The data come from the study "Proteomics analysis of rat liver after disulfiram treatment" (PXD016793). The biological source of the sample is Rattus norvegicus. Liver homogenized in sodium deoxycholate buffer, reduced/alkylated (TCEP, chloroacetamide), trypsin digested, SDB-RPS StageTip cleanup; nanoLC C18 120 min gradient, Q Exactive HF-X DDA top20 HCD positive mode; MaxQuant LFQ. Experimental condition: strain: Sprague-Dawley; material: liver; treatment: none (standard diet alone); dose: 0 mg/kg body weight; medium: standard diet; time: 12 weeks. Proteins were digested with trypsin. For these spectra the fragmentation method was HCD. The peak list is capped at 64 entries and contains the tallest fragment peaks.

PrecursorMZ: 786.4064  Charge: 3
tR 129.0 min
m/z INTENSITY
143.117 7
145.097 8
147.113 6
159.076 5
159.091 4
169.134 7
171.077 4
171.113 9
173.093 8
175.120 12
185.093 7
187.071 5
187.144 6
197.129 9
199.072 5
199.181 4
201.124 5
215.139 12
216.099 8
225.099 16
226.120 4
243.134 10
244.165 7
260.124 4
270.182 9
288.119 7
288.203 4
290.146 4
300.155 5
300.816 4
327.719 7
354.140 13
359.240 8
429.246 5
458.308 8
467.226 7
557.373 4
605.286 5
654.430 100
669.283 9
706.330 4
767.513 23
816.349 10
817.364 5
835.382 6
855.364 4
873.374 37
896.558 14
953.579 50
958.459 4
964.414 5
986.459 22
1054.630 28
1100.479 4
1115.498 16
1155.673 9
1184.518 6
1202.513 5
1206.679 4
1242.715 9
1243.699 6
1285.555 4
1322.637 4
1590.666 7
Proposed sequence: SHELSDFGLESTTGEIPVVAIR, 0.99
Modifications: none
Chemical formula: C103H165N27O36
Calculated monoisotopic mass: 2356.1911 Da
Precursor mass error: +2.7 ppm
Intensity explained: 78%
Bond coverage: 19 of 21
Source protein: Protein disulfide-isomerase A3 (Pdia3, P11598)
Residues: 308-329
Species: Rattus norvegicus
Observed mass: 2356.197 Da
Stretches of unproven order: S1-H2, S5-D6
Explained peaks:
y1 175.120
y2 288.203
y3 359.240
y4 458.308
y5 557.373
y6 654.430
y6^2 327.719
y7 767.513
y8 896.558
y9 953.579
y10 1054.630
y11 1155.673
y12 1242.715
b2 225.099
b3 354.140
b4 467.226
b6 669.283
b7 816.349
b8 873.374
b9 986.459
b10 1115.498
b8-H2O 855.364
b11-H2O 1184.518
a9 958.459
internal-GL-CO 143.117
internal-TG 159.076
internal-PV-CO 169.134
internal-GL 171.113
internal-GE 187.071
internal-PV 197.129
internal-LS 201.124
internal-EL-CO 215.139
internal-EL 243.134
internal-TTG 260.124
internal-VVA 270.182
internal-TGE 288.119
internal-GLE 300.155